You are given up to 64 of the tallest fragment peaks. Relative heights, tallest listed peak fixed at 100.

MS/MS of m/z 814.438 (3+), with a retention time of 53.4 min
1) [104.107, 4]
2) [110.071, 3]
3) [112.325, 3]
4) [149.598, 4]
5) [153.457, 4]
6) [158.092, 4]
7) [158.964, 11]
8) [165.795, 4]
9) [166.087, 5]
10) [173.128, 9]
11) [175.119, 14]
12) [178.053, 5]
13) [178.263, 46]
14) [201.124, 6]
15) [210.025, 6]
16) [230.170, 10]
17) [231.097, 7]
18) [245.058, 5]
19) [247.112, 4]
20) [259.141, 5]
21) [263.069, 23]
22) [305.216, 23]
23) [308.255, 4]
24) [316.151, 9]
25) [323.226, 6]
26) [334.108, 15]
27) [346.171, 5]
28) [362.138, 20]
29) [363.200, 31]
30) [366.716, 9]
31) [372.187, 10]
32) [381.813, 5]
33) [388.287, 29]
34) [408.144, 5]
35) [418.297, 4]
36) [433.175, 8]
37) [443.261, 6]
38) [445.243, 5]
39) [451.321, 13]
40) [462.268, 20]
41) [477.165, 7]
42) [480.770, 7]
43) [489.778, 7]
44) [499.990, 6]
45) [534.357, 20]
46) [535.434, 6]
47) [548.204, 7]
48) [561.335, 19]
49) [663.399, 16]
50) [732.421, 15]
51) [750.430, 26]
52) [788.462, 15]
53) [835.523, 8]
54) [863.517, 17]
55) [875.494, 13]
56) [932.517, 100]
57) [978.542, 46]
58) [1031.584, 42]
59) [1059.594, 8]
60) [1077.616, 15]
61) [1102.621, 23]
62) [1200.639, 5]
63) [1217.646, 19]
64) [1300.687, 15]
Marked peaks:
ion	m/z
y1 +R	175.119
y3 +ST	363.200
y4 +V	462.268
y5 +V	561.335
y7 +NI	788.462
y8 +S	875.494
y9 +G	932.517
y10 +V	1031.584
y11 +A	1102.621
y12 +D	1217.646
b2 +K[+304.2071]T	534.357
b3 +E	663.399
b4 +S	750.430
b5 +I	863.517
b6 +D	978.542
b6^2	489.778
b7 +V	1077.616
y1-NH3	158.092
y2-NH3	259.141
y3-NH3	346.171
y4-NH3	445.243
y13-CH4SO	1300.687
b4-H2O	732.421
b4-H2O^2	366.716
b6-H2O^2	480.770
b7-H2O	1059.594
a5	835.523
internal SI-CO	173.128
internal SI	201.124
internal TE	231.097
internal VM[+15.9949]	247.112
internal M[+15.9949]D	263.069
internal SID	316.151
internal M[+15.9949]DA	334.108
internal DVM[+15.9949]	362.138
internal GSNI	372.187
internal VM[+15.9949]DA	433.175
internal DVM[+15.9949]D	477.165
whole tag	305.216
Likeliest peptide: K[+304.2071]TESIDVM[+15.9949]DAVGSNIVVSTR
Probability: 95%
Modifications: a TMTpro tag on K1 and oxidation on M8
Intensity explained: 76%
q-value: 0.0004
Organism: Mus musculus
Order not shown by the fragments: K1-T2, N14-I15, S18-T19

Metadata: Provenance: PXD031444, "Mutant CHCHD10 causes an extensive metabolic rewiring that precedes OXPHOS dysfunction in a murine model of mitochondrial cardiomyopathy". Source organism: Mus musculus. Sample details: material: heart. Protease: trypsin. The spectra come from Orbitrap Fusion Lumos, and fragmentation was by HCD.